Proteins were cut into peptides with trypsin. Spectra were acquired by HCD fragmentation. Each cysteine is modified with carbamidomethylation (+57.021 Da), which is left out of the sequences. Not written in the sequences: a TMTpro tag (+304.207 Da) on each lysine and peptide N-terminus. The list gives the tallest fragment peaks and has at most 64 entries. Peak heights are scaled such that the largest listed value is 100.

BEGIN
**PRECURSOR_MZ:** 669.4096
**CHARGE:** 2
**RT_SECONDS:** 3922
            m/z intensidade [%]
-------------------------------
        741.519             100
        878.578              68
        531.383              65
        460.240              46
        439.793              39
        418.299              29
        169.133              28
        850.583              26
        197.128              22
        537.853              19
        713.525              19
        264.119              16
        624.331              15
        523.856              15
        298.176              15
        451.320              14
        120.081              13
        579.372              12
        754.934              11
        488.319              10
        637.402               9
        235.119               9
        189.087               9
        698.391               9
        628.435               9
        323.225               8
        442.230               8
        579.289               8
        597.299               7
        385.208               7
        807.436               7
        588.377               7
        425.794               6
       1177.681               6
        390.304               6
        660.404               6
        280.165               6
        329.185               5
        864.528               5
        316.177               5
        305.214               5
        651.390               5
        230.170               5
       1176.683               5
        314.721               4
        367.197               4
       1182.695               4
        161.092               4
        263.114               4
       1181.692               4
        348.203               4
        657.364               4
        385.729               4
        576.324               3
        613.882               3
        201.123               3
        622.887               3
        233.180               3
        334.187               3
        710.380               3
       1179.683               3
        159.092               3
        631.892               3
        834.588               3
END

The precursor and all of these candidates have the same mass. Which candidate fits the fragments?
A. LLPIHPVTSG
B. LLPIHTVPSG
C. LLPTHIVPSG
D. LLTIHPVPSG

Choose A, LLPIHPVTSG. Matched b and y ions per candidate: 15 for A, 12 for B, 7 for C and 5 for D.

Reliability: firm
Peak annotations: 264.119 (y3) | 460.240 (y5) | 597.299 (y6) | 710.380 (y7) | 807.436 (y8) | 418.299 (b1) | 531.383 (b2) | 628.435 (b3) | 741.519 (b4) | 878.578 (b5) | 439.793 (b5 2+) | 488.319 (b6 2+) | 537.853 (b7 2+) | 588.377 (b8 2+) | 631.892 (b9 2+) | 442.230 (y5-H2O) | 579.289 (y6-H2O) | 579.372 (b8-H2O 2+) | 622.887 (b9-H2O 2+) | 390.304 (a1) | 713.525 (a4) | 850.583 (a5) | 660.404 (prec-H2O 2+) | 161.092 (int(TS-CO)) | 169.133 (int(PV-CO)) | 189.087 (int(TS)) | 197.128 (int(PV)) | 201.123 (int(VT)) | 235.119 (int(HP)) | 280.165 (int(PVT-H2O)) | 298.176 (int(PVT)) | 334.187 (int(HPV)) | 348.203 (int(PIH)) | 385.208 (int(PVTS)) | 305.214 (whole tag)